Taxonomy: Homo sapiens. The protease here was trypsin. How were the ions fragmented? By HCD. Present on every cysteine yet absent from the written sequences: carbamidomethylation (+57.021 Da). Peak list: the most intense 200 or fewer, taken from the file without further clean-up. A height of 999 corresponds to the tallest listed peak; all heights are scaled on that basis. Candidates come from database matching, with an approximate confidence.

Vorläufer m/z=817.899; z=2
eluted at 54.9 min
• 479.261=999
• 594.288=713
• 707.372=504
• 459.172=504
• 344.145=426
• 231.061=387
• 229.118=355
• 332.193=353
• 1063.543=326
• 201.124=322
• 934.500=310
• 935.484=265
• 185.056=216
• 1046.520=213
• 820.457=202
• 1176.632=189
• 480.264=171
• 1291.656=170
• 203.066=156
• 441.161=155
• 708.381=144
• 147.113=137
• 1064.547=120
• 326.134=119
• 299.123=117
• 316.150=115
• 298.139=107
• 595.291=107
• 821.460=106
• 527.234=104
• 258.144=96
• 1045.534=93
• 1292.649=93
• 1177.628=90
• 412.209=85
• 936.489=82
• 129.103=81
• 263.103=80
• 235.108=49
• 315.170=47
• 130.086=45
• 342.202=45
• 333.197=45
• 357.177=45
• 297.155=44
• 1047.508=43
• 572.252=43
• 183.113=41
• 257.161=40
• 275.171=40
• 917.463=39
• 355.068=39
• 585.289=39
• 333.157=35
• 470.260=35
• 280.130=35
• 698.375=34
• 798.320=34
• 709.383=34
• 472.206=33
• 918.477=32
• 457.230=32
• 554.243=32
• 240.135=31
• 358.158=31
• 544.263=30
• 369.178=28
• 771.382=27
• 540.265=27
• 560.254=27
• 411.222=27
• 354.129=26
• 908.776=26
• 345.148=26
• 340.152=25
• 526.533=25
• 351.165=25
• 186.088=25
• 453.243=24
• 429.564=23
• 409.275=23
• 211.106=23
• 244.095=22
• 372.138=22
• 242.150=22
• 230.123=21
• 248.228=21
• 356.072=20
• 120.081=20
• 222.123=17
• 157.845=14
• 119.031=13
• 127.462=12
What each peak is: 147.113 = y1, 275.171 = y2, 332.193 = y3, 479.261 = y4, 594.288 = y5, 707.372 = y6, 820.457 = y7, 935.484 = y8, 1063.543 = y9, 1176.632 = y10, 1291.656 = y11, 231.061 = b2, 344.145 = b3, 459.172 = b4, 572.252 = b5, 129.103 = y1-18, 130.086 = y1-17, 257.161 = y2-18, 258.144 = y2-17, 315.170 = y3-17, 1045.534 = y9-18, 1046.520 = y9-17, 326.134 = b3-18, 441.161 = b4-18, 554.243 = b5-18, 798.320 = b7-17, 203.066 = a2, 316.150 = a3, 544.263 = a5, 186.088 = GQ internal, 201.124 = DL-28 internal, 229.118 = DL internal, 235.108 = DF-28 internal, 242.150 = LQ internal, 244.095 = QN[Deamidated] internal, 263.103 = DF internal, 333.157 = FGQ internal, 342.202 = LDL internal, 357.177 = DLQ internal, 457.230 = DLDL internal, 470.260 = LDLQ internal, 472.206 = DLQN[Deamidated] internal, 120.081 = immonium F, 230.123 = DL internal iso1, 333.197 = y3 iso1, 345.148 = b3 iso1, 480.264 = y4 iso1, 595.291 = y5 iso1, 708.381 = y6 iso1, 709.383 = y6 iso2, 821.460 = y7 iso1, 936.489 = y8 iso1, 1064.547 = y9 iso1, 1177.628 = y10 iso1, 1292.649 = y11 iso1
Proposed peptide: DDLDLQN[Deamidated]LIDFGQK
Reliability: 0.70
Lower-ranked matches: DDLDLQ[Deamidated]NLIDFGQK, probability 0.30
Localization is not certain.
Source protein: Tetraspanin-33 (TSPAN33, Q86UF1)
Protein positions: 139-152